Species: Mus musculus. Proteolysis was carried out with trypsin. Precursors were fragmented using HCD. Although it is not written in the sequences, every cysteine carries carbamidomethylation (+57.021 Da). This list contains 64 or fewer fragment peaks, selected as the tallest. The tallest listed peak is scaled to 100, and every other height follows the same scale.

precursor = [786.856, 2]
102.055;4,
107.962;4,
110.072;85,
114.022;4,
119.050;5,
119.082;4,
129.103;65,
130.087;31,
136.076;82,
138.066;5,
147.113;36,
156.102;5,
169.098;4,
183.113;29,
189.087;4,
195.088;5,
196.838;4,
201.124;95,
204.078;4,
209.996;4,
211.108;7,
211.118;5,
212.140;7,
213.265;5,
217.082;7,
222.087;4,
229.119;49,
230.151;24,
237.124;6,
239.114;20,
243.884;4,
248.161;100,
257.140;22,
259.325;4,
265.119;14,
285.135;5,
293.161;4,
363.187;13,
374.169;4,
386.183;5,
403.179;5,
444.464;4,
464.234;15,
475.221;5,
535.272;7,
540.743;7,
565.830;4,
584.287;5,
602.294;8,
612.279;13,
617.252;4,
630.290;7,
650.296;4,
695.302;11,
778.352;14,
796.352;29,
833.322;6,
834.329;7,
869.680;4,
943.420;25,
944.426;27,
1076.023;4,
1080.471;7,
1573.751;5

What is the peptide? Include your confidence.
EVYTHFTCATDTK
ID confidence: 99%

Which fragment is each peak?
[(147.113, "y1"), (248.161, "y2"), (363.187, "y3"), (464.234, "y4"), (535.272, "y5"), (695.302, "y6"), (796.352, "y7"), (943.420, "y8"), (1080.471, "y9"), (540.743, "y9++"), (229.119, "b2"), (630.290, "b5"), (129.103, "y1-H2O"), (130.087, "y1-NH3"), (230.151, "y2-H2O"), (211.108, "b2-H2O"), (374.169, "b3-H2O"), (475.221, "b4-H2O"), (612.279, "b5-H2O"), (102.055, "a1"), (201.124, "a2"), (602.294, "a5"), (189.087, "TD-CO internal"), (211.118, "TH-CO internal"), (217.082, "TD internal"), (237.124, "YT-CO internal"), (239.114, "TH internal"), (257.140, "HF-CO internal"), (265.119, "YT internal"), (285.135, "HF internal"), (386.183, "THF internal"), (110.072, "imm. H"), (136.076, "imm. Y"), (944.426, "y8 M+1")]

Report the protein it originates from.
Guanine nucleotide-binding protein G(i) subunit alpha-3 (Gnai3, Q9DC51), residues 318 to 330.

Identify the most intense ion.
The signal at m/z 248.161 corresponds to y2, namely the last 2 residues (TK), charge 1+.

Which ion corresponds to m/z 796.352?
The peak at m/z 796.352 is assigned to y7, which represents the last 7 residues (TCATDTK), charge 1+.

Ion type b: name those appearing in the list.
b2 and b5.